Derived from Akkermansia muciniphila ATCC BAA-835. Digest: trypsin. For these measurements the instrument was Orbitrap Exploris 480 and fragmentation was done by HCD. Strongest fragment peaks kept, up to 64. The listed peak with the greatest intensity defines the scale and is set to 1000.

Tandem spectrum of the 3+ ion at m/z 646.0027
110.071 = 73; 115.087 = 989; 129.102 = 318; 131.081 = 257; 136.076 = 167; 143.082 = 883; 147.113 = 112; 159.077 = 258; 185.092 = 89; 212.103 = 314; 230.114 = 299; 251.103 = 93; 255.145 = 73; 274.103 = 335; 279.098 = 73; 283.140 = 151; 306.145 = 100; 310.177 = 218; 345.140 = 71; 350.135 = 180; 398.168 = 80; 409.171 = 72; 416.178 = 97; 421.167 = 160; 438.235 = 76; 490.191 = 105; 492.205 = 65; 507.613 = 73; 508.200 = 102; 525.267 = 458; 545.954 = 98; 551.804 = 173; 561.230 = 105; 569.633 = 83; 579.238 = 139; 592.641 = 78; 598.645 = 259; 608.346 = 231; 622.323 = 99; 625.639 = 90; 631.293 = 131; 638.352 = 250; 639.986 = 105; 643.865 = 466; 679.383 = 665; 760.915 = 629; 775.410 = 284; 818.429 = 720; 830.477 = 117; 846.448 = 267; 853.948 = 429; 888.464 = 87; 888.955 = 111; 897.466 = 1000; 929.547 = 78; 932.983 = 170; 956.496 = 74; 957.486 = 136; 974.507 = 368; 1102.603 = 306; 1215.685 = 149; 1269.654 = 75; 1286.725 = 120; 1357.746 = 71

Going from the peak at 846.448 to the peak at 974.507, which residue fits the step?
With a residue mass of 128.059, glutamine (Q) matches the gap of 128.059.

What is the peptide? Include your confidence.
- AASADYAALKQAHISQYK, 99%

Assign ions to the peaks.
147.113 -> y1 +K, 310.177 -> y2 +Y, 438.235 -> y3 +Q, 525.267 -> y4 +S, 638.352 -> y5 +I, 775.410 -> y6 +H, 846.448 -> y7 +A, 974.507 -> y8 +Q, 1102.603 -> y9 +K, 551.804 -> y9++, 1215.685 -> y10 +L, 608.346 -> y10++, 1286.725 -> y11 +A, 643.865 -> y11++, 679.383 -> y12++ +A, 760.915 -> y13++ +Y, 818.429 -> y14++ +D, 853.948 -> y15++ +A, 569.633 -> y15+++, 897.466 -> y16++ +S, 598.645 -> y16+++, 932.983 -> y17++ +A, 622.323 -> y17+++, 143.082 -> b2 +AA, 230.114 -> b3 +S, 416.178 -> b5 +AD, 579.238 -> b6 +Y, 129.102 -> y1-H2O, 956.496 -> y8-H2O, 957.486 -> y8-NH3, 888.464 -> y16-H2O++, 888.955 -> y16-NH3++, 212.103 -> b3-H2O, 283.140 -> b4-H2O, 398.168 -> b5-H2O, 561.230 -> b6-H2O, 115.087 -> a2, 131.081 -> internal AS-CO, 159.077 -> internal AS, 251.103 -> internal DY-CO, 274.103 -> internal SAD, 279.098 -> internal DY, 306.145 -> internal YAA, 345.140 -> internal ASAD, 350.135 -> internal ADY, 110.071 -> immonium H, 136.076 -> immonium Y